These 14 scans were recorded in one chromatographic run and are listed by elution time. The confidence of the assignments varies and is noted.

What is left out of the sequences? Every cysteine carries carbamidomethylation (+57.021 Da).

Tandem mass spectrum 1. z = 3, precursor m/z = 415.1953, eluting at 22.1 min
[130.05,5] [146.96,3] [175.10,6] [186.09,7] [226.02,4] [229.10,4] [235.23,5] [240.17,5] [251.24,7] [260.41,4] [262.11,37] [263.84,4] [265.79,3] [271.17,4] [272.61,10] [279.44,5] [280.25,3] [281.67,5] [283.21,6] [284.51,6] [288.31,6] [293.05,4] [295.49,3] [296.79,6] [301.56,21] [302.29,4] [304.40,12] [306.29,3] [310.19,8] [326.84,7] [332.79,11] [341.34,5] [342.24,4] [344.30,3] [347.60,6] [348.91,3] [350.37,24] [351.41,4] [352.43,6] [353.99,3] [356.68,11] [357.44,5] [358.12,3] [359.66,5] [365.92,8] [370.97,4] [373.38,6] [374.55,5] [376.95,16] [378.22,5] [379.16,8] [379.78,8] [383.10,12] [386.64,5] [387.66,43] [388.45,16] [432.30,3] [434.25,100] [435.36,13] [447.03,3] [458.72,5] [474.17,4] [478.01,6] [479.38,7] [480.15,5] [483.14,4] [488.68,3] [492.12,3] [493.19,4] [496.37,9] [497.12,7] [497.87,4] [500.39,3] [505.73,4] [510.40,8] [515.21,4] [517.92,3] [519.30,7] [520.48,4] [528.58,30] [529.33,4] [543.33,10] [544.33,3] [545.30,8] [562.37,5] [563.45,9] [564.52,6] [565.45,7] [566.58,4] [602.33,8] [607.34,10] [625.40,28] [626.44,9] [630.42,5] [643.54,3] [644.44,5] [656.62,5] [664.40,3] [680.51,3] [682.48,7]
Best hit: LHTGSEGQGDSR, near certain
Theoretical neutral mass: 1242.5589 Da
Residues the ladder does not order: L1-H2, T3-S5, G9-D10
Assigned peaks:
m/z 175.10: y(1)
m/z 262.11: y(2)
m/z 434.25: y(4)
m/z 562.37: y(5)
m/z 310.19: y(6)^2
m/z 251.24: b(2)
m/z 496.37: b(5)
m/z 625.40: b(6)
m/z 545.30: y(5)-NH3
m/z 602.33: y(6)-NH3
m/z 607.34: b(6)-H2O
m/z 304.40: b(6)-H2O^2
m/z 332.79: b(7)-H2O^2
m/z 435.36: y(4)+i
m/z 626.44: b(6)+i

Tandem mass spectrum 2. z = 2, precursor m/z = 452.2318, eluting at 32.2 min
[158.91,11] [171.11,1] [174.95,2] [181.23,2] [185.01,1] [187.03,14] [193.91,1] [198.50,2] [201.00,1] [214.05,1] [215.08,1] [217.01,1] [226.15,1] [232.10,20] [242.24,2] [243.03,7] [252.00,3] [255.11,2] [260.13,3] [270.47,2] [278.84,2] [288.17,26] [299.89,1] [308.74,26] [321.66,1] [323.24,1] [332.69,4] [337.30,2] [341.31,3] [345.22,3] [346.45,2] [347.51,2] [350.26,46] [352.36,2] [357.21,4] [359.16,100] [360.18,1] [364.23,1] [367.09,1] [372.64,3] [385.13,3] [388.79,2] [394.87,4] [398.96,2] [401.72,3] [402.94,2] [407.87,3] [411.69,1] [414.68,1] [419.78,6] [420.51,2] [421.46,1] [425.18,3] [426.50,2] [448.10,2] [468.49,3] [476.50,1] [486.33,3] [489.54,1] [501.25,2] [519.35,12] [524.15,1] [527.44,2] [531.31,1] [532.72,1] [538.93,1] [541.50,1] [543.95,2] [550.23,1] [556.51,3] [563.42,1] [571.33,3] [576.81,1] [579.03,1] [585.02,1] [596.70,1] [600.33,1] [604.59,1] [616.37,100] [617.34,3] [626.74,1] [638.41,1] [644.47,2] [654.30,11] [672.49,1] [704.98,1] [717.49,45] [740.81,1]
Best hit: SVTPATDGR, near certain
Theoretical neutral mass: 902.4458 Da
Residues the ladder does not order: S1-V2, A5-D7, G8-R9
Assigned peaks:
m/z 232.10: y(2)
m/z 519.35: y(5)
m/z 616.37: y(6)
m/z 308.74: y(6)^2
m/z 717.49: y(7)
m/z 359.16: y(7)^2
m/z 187.03: b(2)
m/z 288.17: b(3)
m/z 385.13: b(4)
m/z 350.26: y(7)-H2O^2
m/z 654.30: b(7)-H2O
m/z 158.91: a(2)
m/z 357.21: a(4)
m/z 617.34: y(6)+i

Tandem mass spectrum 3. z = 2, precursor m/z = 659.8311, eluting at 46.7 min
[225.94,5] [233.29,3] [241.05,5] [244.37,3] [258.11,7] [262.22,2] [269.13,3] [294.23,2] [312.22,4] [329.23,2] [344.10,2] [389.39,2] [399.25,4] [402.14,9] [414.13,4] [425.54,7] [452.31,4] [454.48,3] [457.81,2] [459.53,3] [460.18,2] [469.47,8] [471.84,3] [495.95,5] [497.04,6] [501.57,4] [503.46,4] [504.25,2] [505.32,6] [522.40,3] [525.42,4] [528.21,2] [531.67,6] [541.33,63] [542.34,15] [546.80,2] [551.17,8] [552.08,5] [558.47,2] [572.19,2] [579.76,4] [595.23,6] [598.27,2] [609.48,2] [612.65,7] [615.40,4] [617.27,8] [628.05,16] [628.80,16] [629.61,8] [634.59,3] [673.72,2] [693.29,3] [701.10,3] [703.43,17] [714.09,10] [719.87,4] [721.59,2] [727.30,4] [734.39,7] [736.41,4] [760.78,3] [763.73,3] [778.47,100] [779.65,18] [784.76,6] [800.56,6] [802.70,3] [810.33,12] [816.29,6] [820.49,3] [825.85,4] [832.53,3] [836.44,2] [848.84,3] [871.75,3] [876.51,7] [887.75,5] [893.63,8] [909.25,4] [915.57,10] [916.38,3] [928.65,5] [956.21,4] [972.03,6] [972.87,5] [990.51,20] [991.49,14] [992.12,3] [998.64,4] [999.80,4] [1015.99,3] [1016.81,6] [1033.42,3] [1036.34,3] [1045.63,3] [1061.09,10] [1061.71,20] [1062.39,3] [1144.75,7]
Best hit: TRAPDGSMVTQR, near certain
Theoretical neutral mass: 1317.6459 Da
Residues the ladder does not order: T1-R2, P4-D5, S7-M8, T10-Q11
Assigned peaks:
m/z 503.46: y(4)
m/z 778.47: y(7)
m/z 990.51: y(9)
m/z 1061.71: y(10)
m/z 258.11: b(2)
m/z 329.23: b(3)
m/z 541.33: b(5)
m/z 598.27: b(6)
m/z 816.29: b(8)
m/z 915.57: b(9)
m/z 1144.75: b(11)
m/z 703.43: y(6)-H2O
m/z 312.22: b(3)-NH3
m/z 998.64: b(10)-H2O
m/z 542.34: b(5)+i
m/z 779.65: y(7)+i
m/z 916.38: b(9)+i
m/z 991.49: y(9)+i

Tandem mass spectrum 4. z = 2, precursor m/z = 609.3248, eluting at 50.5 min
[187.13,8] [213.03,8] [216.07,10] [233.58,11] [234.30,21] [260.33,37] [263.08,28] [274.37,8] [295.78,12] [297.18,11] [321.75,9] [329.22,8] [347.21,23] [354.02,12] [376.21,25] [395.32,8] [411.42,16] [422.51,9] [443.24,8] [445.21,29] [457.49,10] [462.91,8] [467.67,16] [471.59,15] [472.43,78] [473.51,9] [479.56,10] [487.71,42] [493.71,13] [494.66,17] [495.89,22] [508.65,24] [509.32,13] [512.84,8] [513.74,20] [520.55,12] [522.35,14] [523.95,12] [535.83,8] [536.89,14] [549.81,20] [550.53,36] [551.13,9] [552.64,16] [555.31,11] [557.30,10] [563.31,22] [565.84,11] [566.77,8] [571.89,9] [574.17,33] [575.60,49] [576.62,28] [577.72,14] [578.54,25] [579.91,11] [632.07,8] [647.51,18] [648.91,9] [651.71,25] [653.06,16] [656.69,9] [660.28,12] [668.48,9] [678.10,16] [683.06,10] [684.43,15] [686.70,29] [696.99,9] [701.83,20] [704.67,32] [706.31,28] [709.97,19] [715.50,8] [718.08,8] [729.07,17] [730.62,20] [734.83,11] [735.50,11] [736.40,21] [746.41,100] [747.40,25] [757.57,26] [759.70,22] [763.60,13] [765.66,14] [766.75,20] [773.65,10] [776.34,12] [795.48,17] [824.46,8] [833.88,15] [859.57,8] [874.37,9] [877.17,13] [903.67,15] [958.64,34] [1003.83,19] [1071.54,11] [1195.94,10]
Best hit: MKHHLVGHMK, toss-up
Assigned peaks:
m/z 472.43: y(4)
m/z 684.43: y(6)
m/z 958.64: y(8)
m/z 260.33: b(2)
m/z 647.51: b(5)
m/z 746.41: b(6)
m/z 1071.54: b(9)
m/z 473.51: y(4)+i
m/z 747.40: b(6)+i

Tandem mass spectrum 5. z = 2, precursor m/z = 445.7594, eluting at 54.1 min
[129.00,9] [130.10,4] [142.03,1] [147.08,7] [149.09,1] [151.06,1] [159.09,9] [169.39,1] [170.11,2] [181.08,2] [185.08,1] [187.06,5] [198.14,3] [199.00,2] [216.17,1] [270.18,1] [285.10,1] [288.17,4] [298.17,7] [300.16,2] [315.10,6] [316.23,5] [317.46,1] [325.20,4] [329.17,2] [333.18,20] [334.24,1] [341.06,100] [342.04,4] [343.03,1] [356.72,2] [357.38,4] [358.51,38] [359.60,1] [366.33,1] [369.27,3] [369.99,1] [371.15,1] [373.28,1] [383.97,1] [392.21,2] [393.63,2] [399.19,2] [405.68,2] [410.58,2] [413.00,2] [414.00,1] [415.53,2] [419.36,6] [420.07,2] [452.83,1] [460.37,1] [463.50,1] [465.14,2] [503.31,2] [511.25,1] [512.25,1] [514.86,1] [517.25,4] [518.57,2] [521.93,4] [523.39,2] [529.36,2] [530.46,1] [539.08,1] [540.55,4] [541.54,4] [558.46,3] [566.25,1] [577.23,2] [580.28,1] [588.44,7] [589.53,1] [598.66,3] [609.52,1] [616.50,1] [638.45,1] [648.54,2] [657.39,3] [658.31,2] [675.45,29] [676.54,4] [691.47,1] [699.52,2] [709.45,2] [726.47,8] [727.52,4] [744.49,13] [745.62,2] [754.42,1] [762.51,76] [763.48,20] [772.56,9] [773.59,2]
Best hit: KSSAALWK, near certain
Theoretical neutral mass: 889.5022 Da
Residues the ladder does not order: A4-L6
Assigned peaks:
m/z 147.08: y(1)
m/z 333.18: y(2)
m/z 588.44: y(5)
m/z 675.45: y(6)
m/z 762.51: y(7)
m/z 558.46: b(6)
m/z 744.49: b(7)
m/z 657.39: y(6)-H2O
m/z 198.14: b(2)-H2O
m/z 726.47: b(7)-H2O
m/z 159.09: imm(W)
m/z 589.53: y(5)+i
m/z 658.31: y(6)-H2O+i
m/z 676.54: y(6)+i
m/z 745.62: b(7)+i
m/z 763.48: y(7)+i

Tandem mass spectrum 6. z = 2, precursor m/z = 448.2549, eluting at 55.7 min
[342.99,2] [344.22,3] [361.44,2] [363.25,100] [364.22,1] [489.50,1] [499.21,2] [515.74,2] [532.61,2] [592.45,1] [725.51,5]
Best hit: AVPEAPVGR, toss-up
Assigned peaks:
m/z 499.21: y(5)
m/z 725.51: y(7)
m/z 363.25: y(7)^2

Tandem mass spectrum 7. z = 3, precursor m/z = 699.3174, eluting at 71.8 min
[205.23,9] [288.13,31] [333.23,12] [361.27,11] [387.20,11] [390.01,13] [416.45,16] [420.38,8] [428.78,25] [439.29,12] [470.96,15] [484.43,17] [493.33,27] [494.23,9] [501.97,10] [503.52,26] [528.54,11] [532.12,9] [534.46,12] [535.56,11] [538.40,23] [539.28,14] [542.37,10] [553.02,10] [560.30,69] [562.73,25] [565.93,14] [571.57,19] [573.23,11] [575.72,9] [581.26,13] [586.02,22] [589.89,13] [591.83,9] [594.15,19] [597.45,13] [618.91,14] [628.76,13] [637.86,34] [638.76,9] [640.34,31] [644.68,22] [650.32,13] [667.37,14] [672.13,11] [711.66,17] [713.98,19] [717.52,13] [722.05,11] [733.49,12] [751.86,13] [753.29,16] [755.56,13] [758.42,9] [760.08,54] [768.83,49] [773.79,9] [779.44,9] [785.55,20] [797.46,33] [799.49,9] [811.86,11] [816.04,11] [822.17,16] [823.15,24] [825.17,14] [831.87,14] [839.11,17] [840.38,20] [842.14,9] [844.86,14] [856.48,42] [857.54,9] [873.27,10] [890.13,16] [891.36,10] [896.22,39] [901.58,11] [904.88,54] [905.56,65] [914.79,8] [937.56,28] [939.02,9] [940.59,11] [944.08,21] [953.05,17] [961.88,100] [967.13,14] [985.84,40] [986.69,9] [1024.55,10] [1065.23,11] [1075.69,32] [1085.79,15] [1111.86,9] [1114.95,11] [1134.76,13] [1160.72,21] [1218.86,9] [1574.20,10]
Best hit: RGEQQDAAESSDDFGSQLR, near certain
Theoretical neutral mass: 2094.9203 Da
Residues the ladder does not order: R1-A7, D13-F14
Assigned peaks:
m/z 288.13: y(2)
m/z 416.45: y(3)
m/z 503.52: y(4)
m/z 560.30: y(5)
m/z 937.56: y(8)
m/z 1024.55: y(9)
m/z 785.55: b(7)
m/z 856.48: b(8)
m/z 428.78: b(8)^2
m/z 493.33: b(9)^2
m/z 637.86: b(12)^2
m/z 768.83: b(14)^2
m/z 797.46: b(15)^2
m/z 904.88: b(17)^2
m/z 961.88: b(18)^2
m/z 542.37: y(5)-H2O
m/z 760.08: b(14)-H2O^2
m/z 896.22: b(17)-H2O^2
m/z 857.54: b(8)+i

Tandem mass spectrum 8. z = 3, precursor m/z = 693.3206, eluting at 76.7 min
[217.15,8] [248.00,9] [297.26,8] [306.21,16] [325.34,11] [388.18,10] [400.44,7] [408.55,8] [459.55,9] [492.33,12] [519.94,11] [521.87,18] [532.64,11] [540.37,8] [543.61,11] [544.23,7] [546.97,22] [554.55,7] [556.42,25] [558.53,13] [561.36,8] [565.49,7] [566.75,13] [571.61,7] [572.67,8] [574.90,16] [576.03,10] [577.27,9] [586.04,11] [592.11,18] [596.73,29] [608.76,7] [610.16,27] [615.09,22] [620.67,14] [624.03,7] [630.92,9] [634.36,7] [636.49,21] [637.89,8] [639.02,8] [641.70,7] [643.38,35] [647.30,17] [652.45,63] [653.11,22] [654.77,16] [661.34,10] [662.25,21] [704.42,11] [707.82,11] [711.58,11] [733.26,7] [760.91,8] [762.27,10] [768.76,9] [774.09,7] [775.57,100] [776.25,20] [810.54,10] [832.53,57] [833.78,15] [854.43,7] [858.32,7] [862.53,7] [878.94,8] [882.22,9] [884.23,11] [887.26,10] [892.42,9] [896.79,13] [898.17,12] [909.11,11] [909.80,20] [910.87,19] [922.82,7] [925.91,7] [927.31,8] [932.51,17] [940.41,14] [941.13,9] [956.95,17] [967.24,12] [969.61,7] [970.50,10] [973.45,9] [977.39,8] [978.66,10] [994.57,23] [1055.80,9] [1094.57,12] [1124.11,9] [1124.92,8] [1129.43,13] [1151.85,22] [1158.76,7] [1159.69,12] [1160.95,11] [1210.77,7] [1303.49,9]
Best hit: SGPGPTSGSGSTSSVGPADSVMR, very likely
Theoretical neutral mass: 2076.9382 Da
Residues the ladder does not order: S1-T12, S13-V15, P17-D19, S20-V21, M22-R23
Assigned peaks:
m/z 306.21: y(2)
m/z 492.33: y(4)
m/z 775.57: y(7)
m/z 832.53: y(8)
m/z 973.45: b(12)
m/z 624.03: b(15)^2
m/z 652.45: b(16)^2
m/z 887.26: b(21)^2
m/z 854.43: b(11)-H2O
m/z 565.49: b(14)-H2O^2
m/z 643.38: b(16)-H2O^2

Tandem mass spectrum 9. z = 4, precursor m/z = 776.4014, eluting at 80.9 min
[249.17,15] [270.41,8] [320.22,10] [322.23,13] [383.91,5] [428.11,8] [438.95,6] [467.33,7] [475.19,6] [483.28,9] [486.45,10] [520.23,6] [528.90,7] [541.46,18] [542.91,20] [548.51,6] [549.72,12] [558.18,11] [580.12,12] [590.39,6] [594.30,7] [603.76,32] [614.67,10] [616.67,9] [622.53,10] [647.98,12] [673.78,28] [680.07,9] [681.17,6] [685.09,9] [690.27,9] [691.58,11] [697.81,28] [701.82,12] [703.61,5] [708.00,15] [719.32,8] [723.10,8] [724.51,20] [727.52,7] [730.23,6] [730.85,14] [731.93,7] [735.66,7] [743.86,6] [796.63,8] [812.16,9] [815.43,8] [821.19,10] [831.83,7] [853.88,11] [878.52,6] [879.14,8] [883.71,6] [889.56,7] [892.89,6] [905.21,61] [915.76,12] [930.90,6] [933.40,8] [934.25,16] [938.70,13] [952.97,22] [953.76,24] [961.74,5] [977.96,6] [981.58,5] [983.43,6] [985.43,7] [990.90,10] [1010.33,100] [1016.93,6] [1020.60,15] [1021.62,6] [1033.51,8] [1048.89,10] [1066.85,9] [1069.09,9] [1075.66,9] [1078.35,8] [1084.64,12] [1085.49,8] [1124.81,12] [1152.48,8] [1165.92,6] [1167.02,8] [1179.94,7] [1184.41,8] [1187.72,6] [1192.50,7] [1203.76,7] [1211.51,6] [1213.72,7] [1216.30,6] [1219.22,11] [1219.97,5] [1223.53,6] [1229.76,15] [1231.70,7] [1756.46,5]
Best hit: RAEALGQEQTPLPAAQDQVQATGPEAGRGR, very likely
Theoretical neutral mass: 3101.5602 Da
Residues the ladder does not order: R1-E8, P13-A14, A15-Q20, A21-T22, G23-P24, E25-R30
Assigned peaks:
m/z 486.45: y(10)^2
m/z 821.19: y(16)^2
m/z 905.21: y(18)^2
m/z 603.76: y(18)^3
m/z 961.74: y(19)^2
m/z 1010.33: y(20)^2
m/z 673.78: y(20)^3
m/z 1124.81: y(22)^2
m/z 983.43: b(9)
m/z 1084.64: b(10)
m/z 542.91: b(10)^2
m/z 647.98: b(12)^2
m/z 1066.85: b(20)^2
m/z 1152.48: b(22)^2
m/z 1229.76: b(24)^2
m/z 1085.49: b(10)+i

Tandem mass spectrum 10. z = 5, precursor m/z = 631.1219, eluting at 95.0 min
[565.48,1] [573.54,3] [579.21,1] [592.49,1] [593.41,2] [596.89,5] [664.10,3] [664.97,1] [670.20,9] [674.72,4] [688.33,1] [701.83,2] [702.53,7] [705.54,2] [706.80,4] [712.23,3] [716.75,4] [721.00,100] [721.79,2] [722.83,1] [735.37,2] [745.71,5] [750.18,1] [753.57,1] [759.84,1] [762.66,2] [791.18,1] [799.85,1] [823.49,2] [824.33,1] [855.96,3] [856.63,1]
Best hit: not identified

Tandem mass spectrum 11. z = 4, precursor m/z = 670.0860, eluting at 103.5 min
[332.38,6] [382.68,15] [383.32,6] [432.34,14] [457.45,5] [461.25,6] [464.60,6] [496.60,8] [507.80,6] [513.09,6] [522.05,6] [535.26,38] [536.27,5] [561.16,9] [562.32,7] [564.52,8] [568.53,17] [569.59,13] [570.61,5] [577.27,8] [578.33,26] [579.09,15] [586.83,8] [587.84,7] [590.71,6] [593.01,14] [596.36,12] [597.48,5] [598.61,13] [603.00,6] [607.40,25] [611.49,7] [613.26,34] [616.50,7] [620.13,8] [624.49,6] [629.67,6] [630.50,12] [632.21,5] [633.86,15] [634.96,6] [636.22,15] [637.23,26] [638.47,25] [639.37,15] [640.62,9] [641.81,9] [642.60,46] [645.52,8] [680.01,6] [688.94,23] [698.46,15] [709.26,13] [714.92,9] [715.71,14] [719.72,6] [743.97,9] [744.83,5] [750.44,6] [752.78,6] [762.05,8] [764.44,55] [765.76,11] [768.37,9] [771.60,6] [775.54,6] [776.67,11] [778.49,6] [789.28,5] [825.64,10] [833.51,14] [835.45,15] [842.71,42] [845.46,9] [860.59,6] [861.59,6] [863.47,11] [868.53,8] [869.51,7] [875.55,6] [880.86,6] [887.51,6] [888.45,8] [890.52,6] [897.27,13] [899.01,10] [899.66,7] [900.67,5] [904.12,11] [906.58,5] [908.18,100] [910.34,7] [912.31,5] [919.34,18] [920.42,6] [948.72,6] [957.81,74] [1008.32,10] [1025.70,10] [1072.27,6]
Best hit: IHHGALVLSNLQPSDTMVTQCEAR, near certain
Theoretical neutral mass: 2676.3112 Da
Residues the ladder does not order: I1-S9, N10-L11, P13-T16, C21-R24
Assigned peaks:
m/z 535.26: y(4)
m/z 764.44: y(6)
m/z 382.68: y(6)^2
m/z 863.47: y(7)
m/z 432.34: y(7)^2
m/z 762.05: y(13)^2
m/z 875.55: y(15)^2
m/z 578.33: b(11)^2
m/z 642.60: b(12)^2
m/z 842.71: b(16)^2
m/z 908.18: b(17)^2
m/z 957.81: b(18)^2
m/z 1008.32: b(19)^2
m/z 845.46: y(7)-H2O
m/z 536.27: y(4)+i

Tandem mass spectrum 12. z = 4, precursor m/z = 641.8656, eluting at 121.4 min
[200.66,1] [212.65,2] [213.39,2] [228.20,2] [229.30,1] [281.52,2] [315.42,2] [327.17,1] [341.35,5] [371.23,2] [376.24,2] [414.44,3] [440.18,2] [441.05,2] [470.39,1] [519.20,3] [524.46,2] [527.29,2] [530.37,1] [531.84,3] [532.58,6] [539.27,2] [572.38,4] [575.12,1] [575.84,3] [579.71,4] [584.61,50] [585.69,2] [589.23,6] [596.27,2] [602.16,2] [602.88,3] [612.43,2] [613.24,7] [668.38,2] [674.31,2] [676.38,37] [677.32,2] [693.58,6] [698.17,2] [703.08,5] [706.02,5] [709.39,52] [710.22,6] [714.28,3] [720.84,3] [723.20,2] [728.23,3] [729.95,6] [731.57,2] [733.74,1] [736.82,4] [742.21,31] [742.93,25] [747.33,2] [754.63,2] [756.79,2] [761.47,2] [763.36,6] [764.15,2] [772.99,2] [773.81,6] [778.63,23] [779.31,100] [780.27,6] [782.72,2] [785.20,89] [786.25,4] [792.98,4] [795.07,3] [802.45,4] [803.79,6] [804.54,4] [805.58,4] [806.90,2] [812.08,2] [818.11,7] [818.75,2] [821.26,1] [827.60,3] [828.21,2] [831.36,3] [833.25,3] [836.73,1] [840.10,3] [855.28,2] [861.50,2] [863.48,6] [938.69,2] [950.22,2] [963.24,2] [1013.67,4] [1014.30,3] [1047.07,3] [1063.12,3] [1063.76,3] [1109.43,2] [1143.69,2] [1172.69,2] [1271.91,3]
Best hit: IVQVVTAEAVAVLKGEQEKEAQPK, near certain
Theoretical neutral mass: 2563.4221 Da
Residues the ladder does not order: I1-V2, T6-A9, V10-K24
Assigned peaks:
m/z 827.60: y(15)^2
m/z 1013.67: y(19)^2
m/z 676.38: y(19)^3
m/z 1063.12: y(20)^2
m/z 709.39: y(20)^3
m/z 785.20: y(22)^3
m/z 341.35: b(3)
m/z 440.18: b(4)
m/z 539.27: b(5)
m/z 742.21: y(21)^3 or y(13)^2

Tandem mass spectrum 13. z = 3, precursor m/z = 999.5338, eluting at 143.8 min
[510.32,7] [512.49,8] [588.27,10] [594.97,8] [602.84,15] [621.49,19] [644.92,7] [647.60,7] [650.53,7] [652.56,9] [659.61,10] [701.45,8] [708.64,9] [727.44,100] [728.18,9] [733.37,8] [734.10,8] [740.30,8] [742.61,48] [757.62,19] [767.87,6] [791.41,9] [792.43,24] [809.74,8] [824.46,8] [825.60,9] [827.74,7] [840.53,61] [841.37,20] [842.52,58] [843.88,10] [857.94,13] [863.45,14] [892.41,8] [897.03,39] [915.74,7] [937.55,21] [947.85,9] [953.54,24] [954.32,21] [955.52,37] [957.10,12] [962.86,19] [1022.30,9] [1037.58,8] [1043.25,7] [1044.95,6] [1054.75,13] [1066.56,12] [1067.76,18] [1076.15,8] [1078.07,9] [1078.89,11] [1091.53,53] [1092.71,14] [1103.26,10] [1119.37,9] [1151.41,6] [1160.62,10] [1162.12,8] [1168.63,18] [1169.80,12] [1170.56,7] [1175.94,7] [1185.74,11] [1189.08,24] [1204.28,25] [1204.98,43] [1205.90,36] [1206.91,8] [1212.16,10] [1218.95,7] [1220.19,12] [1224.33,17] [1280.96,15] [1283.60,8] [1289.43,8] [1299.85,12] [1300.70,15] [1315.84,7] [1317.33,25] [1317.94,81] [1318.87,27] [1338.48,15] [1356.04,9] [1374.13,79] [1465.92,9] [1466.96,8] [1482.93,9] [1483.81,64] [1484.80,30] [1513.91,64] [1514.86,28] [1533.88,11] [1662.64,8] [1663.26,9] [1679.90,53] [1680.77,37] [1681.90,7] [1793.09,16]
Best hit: HIADLAGNAEVILPVPAFNVINGGSHAGNK as its M+1 isotope, very likely
Theoretical neutral mass: 2994.5676 Da
Residues the ladder does not order: H1-A3, D4-A6, G7-N8, E10-V11, P16-I21, G23-K30
Assigned peaks:
m/z 727.44: y(8)
m/z 1482.93: y(15)
m/z 791.41: y(16)^2
m/z 892.41: y(27)^3
m/z 621.49: b(6)
m/z 792.43: b(8)
m/z 863.45: b(9)
m/z 1091.53: b(11)
m/z 602.84: b(12)^2
m/z 1317.94: b(13)
m/z 659.61: b(13)^2
m/z 1513.91: b(15)
m/z 757.62: b(15)^2
m/z 1078.07: b(21)^2
m/z 824.46: y(9)-NH3
m/z 937.55: y(10)-NH3
m/z 1300.70: b(13)-NH3
m/z 1092.71: b(11)+i
m/z 1318.87: b(13)+i
m/z 1514.86: b(15)+i

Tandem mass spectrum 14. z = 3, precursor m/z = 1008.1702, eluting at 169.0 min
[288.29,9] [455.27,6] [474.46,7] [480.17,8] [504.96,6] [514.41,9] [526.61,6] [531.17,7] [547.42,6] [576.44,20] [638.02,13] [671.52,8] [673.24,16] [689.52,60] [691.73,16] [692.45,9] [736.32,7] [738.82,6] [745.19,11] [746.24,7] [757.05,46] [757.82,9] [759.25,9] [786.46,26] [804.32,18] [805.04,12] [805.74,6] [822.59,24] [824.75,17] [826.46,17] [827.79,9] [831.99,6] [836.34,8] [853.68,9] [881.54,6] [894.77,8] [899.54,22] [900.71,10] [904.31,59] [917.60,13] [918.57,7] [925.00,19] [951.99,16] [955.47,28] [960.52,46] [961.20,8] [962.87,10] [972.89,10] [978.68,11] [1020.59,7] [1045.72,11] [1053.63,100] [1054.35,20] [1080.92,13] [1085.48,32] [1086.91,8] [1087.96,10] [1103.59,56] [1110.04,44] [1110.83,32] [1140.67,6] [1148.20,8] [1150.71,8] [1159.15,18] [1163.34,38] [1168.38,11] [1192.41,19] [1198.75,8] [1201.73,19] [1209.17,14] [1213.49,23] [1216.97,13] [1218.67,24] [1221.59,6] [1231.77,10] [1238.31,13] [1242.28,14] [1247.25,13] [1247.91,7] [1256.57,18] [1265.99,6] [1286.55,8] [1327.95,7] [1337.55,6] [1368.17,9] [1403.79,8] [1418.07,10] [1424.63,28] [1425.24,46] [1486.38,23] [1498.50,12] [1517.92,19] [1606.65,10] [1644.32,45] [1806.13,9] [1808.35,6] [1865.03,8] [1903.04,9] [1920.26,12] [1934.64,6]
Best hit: (-17.03)-QVYMALPQGDKVQAMYIWIDGTGEGLR, near certain
Theoretical neutral mass: 3021.4728 Da
Residues the ladder does not order: Q1-A5, L6-A14, G21-G23, E24-G25, L26-R27
Assigned peaks:
m/z 288.29: y(2)
m/z 474.46: y(4)
m/z 689.52: y(7)
m/z 804.32: y(8)
m/z 917.60: y(9)
m/z 1103.59: y(10)
m/z 1216.97: y(11)
m/z 576.44: b(5)
m/z 757.05: b(14)^2
m/z 822.59: b(15)^2
m/z 904.31: b(16)^2
m/z 1920.26: b(17)
m/z 960.52: b(17)^2
m/z 1053.63: b(18)^2
m/z 1110.04: b(19)^2
m/z 1368.17: b(25)^2
m/z 514.41: y(5)-NH3
m/z 899.54: y(9)-H2O
m/z 1198.75: y(11)-H2O
m/z 671.52: y(7)-H2O or b(6)-H2O
m/z 786.46: b(7) or y(8)-H2O
m/z 900.71: y(9)-H2O+i
m/z 918.57: y(9)+i

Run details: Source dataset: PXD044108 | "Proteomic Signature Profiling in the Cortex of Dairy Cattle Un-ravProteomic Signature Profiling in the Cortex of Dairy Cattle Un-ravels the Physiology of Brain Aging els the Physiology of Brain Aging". Organism of origin: Bos taurus. Conditions of this sample: material: brain cortex; health: healthy; treatment: aged (16-24 years). Protein cleavage by trypsin. These are CID spectra acquired on LTQ Orbitrap. MS2 resolution: low (0.5 m/z tolerance).